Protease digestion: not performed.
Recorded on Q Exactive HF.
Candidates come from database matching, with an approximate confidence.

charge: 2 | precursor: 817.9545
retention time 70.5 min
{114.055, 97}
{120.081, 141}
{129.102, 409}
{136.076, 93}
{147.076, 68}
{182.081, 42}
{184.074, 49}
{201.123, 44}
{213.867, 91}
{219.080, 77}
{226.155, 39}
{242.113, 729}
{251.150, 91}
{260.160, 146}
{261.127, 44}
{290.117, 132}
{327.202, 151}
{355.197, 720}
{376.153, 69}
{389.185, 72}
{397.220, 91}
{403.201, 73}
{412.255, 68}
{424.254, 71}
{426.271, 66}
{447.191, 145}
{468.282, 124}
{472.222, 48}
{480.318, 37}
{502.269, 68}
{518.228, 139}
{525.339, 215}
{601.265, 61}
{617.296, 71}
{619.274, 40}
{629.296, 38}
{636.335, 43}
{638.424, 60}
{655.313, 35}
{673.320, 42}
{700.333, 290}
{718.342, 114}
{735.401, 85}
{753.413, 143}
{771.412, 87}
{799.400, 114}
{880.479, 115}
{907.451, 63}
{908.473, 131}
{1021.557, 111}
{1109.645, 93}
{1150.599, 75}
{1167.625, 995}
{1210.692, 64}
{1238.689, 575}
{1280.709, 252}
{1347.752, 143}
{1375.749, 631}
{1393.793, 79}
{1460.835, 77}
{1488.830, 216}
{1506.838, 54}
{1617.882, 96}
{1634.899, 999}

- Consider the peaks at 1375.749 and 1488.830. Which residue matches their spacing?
  The residue matching the gap of 113.081 is leucine or isoleucine (L/I), residue mass 113.084.

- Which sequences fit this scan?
  (+42.01)-AQILPIRFQEHLQ - 99%

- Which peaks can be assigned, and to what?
  114.055: b1+; 120.081: Imm-F; 147.076: y1+; 242.113: b2+; 251.150: internal-HL; 260.160: y2+; 327.202: a3+; 355.197: b3+; 397.220: y3+; 468.282: b4+; 771.412: internal-PIRFQE; 1109.645: b9+; 1150.599: y9-NH3+; 1167.625: y9+; 1210.692: a10+; 1238.689: b10+; 1280.709: y10+; 1347.752: a11+; 1375.749: b11+; 1393.793: y11+; 1460.835: a12+; 1488.830: b12+; 1634.899: precursor+

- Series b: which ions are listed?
  b1, b2, b3, b4, b9, b10, b11 and b12.

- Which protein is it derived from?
  Clathrin heavy chain 1 (CLTC, Q00610, Homo sapiens), residues 2 to 14.

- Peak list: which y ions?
  y1, y2, y3, y9, y10 and y11.